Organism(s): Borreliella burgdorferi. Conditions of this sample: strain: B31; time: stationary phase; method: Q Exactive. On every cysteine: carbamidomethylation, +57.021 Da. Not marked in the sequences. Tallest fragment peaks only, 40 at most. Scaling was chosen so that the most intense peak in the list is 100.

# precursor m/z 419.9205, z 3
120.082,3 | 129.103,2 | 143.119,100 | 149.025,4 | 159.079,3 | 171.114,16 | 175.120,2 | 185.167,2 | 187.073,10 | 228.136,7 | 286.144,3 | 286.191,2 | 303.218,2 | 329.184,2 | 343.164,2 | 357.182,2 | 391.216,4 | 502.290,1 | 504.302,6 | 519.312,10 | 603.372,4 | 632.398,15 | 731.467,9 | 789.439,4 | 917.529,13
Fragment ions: nothing assigned
Call: no reliable match